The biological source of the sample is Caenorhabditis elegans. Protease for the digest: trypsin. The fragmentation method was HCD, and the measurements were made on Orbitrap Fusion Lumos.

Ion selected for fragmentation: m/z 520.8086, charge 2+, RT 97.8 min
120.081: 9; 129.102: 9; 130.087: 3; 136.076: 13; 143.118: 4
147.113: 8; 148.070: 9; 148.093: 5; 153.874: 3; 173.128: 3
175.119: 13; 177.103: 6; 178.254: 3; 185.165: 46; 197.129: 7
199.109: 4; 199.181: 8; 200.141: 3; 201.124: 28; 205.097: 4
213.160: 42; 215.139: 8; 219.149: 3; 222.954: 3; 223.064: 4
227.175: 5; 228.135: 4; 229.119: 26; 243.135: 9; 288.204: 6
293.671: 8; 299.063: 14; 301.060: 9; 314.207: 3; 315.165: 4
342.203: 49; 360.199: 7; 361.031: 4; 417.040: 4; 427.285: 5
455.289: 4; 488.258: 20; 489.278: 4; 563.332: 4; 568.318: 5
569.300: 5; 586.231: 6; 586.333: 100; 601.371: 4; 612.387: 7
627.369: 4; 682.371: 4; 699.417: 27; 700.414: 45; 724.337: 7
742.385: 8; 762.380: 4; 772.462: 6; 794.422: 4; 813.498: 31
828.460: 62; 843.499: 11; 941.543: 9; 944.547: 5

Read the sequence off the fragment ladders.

Precursor: m/z 520.8086; charge: 2+; neutral mass: 1039.603 Da.

y ladder (C-terminus first), start = water + proton (19.018):
y1 175.119: +156.101 = R
y2 288.204: +113.085 = L/I
y4 489.278: +201.074 = a gap that may be N + S (this step gives no order)
y5 586.333: +97.055 = P
y6 699.417: +113.084 = L/I
y7 828.460: +129.043 = E
y8 941.543: +113.083 = L/I
The gap from the last y ion to the whole peptide (MH+) is 99.07, which corresponds to V

From a start of one proton (1.007), the b ions read from the N-terminal end:
b2 213.160: +212.153 = a gap that may be L/I + V (this step gives no order)
b3 342.203: +129.043 = E
b4 455.289: +113.086 = L/I

Sequence with mass gaps: VLELP[201.074 Da]LR. Mass does not tell L from I, so L stands for either.

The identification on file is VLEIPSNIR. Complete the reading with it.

Gap 201.074 -> SN (201.075)
Peptide mass: 1039.603 Da (calculated).

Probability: 0.99
Peak identities:
ion	m/z
y1	175.119
a2	185.165
NI-CO internal	200.141
b2	213.160
LE-CO internal	215.139
NI internal	228.135
LE internal	243.135
y2	288.204
y5++	293.671
a3	314.207
SNI internal	315.165
b3	342.203
b4	455.289
y4	489.278
y5-H2O	568.318
y5-NH3	569.300
y5	586.333
y6	699.417
y7	828.460
y8	941.543
Probably co-isolated: DILLVQANR/2 at m/z 521.31, with b2 229.119, y3 360.199, y4 488.258, y6 700.414, y7 813.498